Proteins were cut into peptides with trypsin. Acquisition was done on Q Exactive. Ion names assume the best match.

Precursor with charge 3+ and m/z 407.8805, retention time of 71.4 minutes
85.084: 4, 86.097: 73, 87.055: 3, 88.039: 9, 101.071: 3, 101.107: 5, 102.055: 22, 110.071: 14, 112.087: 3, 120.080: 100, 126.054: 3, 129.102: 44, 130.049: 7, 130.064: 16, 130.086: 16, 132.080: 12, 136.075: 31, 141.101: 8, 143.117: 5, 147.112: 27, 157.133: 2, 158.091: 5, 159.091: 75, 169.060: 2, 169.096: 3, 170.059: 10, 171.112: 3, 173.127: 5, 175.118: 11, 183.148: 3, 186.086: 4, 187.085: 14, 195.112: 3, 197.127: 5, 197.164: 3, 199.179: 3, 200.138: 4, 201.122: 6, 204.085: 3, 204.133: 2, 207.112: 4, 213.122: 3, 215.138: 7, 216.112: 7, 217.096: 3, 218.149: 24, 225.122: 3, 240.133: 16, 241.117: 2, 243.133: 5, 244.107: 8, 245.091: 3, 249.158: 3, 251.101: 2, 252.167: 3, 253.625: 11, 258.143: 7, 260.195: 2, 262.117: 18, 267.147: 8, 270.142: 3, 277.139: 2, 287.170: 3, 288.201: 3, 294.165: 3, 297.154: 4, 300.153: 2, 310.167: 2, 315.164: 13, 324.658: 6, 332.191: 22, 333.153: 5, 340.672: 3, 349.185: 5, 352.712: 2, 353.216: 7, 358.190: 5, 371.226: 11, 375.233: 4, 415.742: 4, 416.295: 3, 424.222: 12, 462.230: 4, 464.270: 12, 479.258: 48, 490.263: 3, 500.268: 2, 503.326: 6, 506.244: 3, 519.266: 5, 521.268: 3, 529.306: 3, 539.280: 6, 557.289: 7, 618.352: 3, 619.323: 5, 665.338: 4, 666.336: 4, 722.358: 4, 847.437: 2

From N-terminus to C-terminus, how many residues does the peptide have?
Residue count: 10.

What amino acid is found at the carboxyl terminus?
That is lysine (K).

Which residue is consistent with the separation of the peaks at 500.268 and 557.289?
The gap is 57.021, which matches glycine (G), residue mass 57.021.

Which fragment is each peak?
imm L/I 86.097 | imm N 87.055 | a_1+ 101.107 | imm E 102.055 | imm F 120.080 | y_1-H2O+ 129.102 | y_1-NH3+ 130.086 | y_1+ 147.112 | int(NA-CO) 158.091 | imm W 159.091 | int(NA) 186.086 | y_2-H2O+ 200.138 | y_2-NH3+ 201.122 | int(EL-CO) 215.138 | int(GW-CO) 216.112 | y_2+ 218.149 | int(EL-H2O) 225.122 | y_4++ 240.133 | b_2-NH3+ 241.117 | int(EL) 243.133 | int(GW) 244.107 | b_2+ 258.143 | int(FN) 262.117 | b_5-H2O++ 270.142 | int(LEG) 300.153 | y_3-NH3+ 315.164 | y_5-NH3++ 324.658 | y_3+ 332.191 | int(FNA) 333.153 | b_3-H2O+ 353.216 | b_3+ 371.226 | y_4-NH3+ 462.230 | y_4+ 479.258 | b_4+ 500.268 | b_5-H2O+ 539.280 | b_5+ 557.289 | y_5+ 665.338 | y_6+ 722.358

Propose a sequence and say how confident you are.
1) KELEGWFNAK, probability 99%

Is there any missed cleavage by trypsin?
1, located after K1.